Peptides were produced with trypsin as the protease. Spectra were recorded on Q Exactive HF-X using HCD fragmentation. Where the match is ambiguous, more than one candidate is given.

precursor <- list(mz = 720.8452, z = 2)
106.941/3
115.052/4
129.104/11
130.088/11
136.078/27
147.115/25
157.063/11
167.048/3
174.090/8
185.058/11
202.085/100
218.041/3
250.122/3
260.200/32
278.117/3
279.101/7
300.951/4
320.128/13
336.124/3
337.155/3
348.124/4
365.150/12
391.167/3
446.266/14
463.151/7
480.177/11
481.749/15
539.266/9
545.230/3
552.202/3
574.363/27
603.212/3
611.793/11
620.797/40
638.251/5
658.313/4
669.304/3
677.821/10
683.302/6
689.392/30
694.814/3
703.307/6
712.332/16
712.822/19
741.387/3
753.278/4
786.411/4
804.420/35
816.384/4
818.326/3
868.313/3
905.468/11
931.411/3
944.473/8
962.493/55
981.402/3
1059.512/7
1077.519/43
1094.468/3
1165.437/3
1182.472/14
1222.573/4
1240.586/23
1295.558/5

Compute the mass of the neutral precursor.
Mass (neutral) 1439.676 Da, computed as (m/z − 1.00728) × 2.

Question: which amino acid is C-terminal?
That is lysine (K).

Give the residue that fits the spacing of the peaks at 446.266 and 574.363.
The gap amounts to 128.097; the matching residue is lysine (K) at residue mass 128.095.

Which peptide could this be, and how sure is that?
  SNYDGTNDKGEIK, 0.99

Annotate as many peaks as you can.
* 202.085 = b2
* 260.200 = y2
* 689.392 = y6
* 574.363 = y5
* 136.078 = Y immonium
* 147.115 = y1
* 712.332 = p-NH3++
* 446.266 = y4
* 365.150 = b3
* 130.088 = y1-NH3
* 185.058 = b2-NH3
* 611.793 = y11-NH3++
* 129.104 = y1-H2O
* 480.177 = b4
* 944.473 = y9-NH3
* 174.090 = a2
* 1059.512 = y10-NH3
* 463.151 = b4-NH3
* 279.101 = internal YD
* 638.251 = b6
* 1222.573 = y11-NH3
* 348.124 = b3-NH3
* 786.411 = y7-NH3
* 250.122 = internal NY-CO
* 336.124 = internal YDG
* 337.155 = a3
* 278.117 = internal NY

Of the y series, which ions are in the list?
y1, y2, y4, y5 and y6.

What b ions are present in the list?
b2, b3, b4 and b6.

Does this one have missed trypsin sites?
The sequence shows 1: after K9.

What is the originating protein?
Extracellular electron transfer flavoprotein PplA (pplA, A0AAW9K6Z1, Carnobacterium maltaromaticum), residues 219 to 231.